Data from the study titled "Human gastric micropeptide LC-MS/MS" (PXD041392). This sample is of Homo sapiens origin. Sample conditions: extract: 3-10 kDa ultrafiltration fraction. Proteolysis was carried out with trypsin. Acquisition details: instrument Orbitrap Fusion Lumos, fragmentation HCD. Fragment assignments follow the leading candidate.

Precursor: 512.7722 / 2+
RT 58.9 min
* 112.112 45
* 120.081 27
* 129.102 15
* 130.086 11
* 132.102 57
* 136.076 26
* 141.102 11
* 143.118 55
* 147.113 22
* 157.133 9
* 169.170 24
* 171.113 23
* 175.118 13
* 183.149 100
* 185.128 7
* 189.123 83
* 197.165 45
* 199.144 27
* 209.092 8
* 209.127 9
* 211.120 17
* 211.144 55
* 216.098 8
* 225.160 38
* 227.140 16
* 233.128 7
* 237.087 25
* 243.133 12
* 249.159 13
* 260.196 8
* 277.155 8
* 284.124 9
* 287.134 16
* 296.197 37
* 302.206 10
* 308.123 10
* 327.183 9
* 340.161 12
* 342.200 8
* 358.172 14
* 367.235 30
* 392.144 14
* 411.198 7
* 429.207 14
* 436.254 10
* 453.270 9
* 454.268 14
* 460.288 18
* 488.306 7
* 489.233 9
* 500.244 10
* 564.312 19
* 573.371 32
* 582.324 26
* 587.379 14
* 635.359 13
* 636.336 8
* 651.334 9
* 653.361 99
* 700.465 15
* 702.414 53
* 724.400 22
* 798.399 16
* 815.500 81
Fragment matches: {"y1 +K": 147.113, "y2 +I": 260.196, "y5 +DEF": 651.334, "y6 +F": 798.399, "b2 +[Delta:H(2)C(2)]-IS": 227.140, "b4 +FD": 489.233, "y1-H2O": 129.102, "y1-NH3": 130.086, "b2-H2O": 209.127, "a1": 112.112, "a2": 199.144, "Imm-F": 120.081}
ID: [Delta:H(2)C(2)]-ISFDEFIK 0.40; alternatively something else 0.60
Measured neutral mass: 1023.530 Da